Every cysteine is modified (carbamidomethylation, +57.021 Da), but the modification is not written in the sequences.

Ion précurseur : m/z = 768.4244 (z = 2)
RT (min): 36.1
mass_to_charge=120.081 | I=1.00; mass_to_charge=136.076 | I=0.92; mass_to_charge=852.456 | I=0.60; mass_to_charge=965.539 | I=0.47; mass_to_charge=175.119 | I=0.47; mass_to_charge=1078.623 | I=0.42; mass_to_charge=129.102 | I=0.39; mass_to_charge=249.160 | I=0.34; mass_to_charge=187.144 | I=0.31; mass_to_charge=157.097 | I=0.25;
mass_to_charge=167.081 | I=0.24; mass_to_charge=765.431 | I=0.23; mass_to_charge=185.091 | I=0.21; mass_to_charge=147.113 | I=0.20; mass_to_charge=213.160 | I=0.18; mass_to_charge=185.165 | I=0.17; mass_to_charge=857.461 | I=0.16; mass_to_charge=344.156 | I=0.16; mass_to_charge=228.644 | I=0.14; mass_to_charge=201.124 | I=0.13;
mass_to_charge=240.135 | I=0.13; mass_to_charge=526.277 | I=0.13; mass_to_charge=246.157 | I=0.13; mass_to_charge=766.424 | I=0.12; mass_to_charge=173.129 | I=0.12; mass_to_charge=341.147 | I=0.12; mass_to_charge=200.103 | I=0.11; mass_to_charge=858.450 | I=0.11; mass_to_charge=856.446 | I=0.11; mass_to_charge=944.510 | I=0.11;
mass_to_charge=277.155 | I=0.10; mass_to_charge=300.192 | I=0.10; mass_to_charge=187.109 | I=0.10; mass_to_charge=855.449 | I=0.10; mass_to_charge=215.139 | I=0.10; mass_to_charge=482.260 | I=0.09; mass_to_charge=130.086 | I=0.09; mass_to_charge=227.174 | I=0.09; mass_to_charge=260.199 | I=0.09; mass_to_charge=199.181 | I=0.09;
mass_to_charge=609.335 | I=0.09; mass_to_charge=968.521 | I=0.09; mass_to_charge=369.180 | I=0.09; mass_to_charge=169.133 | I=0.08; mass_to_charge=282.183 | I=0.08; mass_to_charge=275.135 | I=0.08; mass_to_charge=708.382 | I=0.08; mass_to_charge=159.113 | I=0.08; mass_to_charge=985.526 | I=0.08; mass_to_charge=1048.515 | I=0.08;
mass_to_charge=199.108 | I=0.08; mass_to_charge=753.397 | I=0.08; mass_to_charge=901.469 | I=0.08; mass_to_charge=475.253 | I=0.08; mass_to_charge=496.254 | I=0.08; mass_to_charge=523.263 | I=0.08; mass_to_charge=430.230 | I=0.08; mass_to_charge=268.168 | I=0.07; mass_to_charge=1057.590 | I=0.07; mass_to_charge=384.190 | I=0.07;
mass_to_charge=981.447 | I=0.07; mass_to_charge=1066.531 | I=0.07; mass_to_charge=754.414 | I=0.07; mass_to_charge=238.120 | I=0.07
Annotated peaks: 175.119 is y1, 246.157 is y2, 496.254 is y4, 609.335 is y5, 765.431 is y7, 852.456 is y8, 965.539 is y9, 1078.623 is y10, 157.097 is b2, 341.147 is b4-H2O, 129.102 is a2, 282.183 is int SVL-H2O, 300.192 is int SVL, 136.076 is imm. Y
Possible sequences:
1. VGDSVLISGVIYSAR 99%
Modified residues: none
Chemical formula: C68H114N18O22
Theoretical neutral mass: 1534.8355 Da
Precursor error: -0.8 ppm
Intensity explained: 40%
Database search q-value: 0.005
Stretches of unproven order: V1-G2, D3-V5, G9-V10, Y12-S13

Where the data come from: The enzyme used for digestion was trypsin. Which instrument and fragmentation? Q Exactive HF and HCD.